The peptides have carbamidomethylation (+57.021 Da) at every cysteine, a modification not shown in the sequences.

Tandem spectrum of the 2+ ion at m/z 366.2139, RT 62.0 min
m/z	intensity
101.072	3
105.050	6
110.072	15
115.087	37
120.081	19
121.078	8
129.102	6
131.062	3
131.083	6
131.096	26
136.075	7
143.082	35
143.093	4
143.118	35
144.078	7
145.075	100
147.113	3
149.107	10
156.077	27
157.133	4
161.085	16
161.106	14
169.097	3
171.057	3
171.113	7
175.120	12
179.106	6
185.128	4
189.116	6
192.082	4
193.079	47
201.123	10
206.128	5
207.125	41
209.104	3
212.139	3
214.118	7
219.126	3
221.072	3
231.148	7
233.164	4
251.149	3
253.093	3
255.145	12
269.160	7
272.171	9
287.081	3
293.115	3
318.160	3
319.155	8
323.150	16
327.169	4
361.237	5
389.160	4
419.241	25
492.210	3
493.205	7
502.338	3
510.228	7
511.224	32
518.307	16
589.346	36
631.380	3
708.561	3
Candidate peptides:
1. AAAVFPR | 0.95
Formula: C34H54N10O8
Mass error: +0.9 ppm
Cleavages seen: 5 of 6
Observed mass: 730.413 Da
Residues the ladder does not order: none
Interpreted peaks: {"a2": 115.087, "immonium F": 120.081, "b2": 143.082, "y1": 175.120, "b3": 214.118, "y4-NH3++": 251.149, "y2-NH3": 255.145, "y2": 272.171, "y3": 419.241, "y4": 518.307, "y5": 589.346}

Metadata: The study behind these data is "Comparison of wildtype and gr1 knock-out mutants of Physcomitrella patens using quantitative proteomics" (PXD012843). Origin (species): Physcomitrium patens. The sample: material: protonema; treatment: low light; mixed genotypes: wild type background (plastid roGFP2 sensor line) and gr1 knockout. Proteins were proteolysed with trypsin. The spectra come from Q Exactive, and fragmentation was by HCD.